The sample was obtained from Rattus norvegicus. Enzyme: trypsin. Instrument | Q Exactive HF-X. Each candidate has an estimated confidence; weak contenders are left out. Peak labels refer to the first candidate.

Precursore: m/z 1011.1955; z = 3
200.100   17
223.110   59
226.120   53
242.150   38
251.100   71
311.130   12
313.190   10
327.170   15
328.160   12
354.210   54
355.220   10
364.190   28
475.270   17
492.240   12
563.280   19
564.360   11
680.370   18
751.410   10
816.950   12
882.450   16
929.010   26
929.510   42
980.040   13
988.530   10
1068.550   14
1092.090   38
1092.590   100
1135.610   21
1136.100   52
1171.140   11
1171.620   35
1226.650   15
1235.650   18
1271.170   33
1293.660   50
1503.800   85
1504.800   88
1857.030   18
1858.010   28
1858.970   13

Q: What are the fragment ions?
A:
* 475.270 = y4
* 751.410 = y6 +YI
* 882.450 = y7 +M
* 1068.550 = y9 +SV
* 1293.660 = y11 +PQ
* 1503.800 = y13 +PL
* 1857.030 = y16 +PQK
* 929.010 = y16++
* 1092.090 = y20++
* 1135.610 = y21++ +S
* 1171.140 = y22++ +A
* 251.100 = b2 +SY
* 364.190 = b3 +L
* 492.240 = b4 +Q
* 563.280 = b5 +A
* 1226.650 = y23-NH3++
* 223.110 = a2
* 226.120 = int(PQ)
* 242.150 = int(LQ)
* 313.190 = int(LQA)
* 328.160 = int(QAQ)
* 929.510 = y16++ M+1
* 1504.800 = y13 M+1

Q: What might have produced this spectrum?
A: SYLQAQASPGATPQKPLPQSVMYIATQR
Confidence: secure

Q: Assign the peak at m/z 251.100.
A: The m/z 251.100 peak is b2, meaning the first 2 residues (SY), charge 1+.

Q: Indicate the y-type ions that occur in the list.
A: y4, y6, y7, y9, y11, y13, y16, y20, y21 and y22.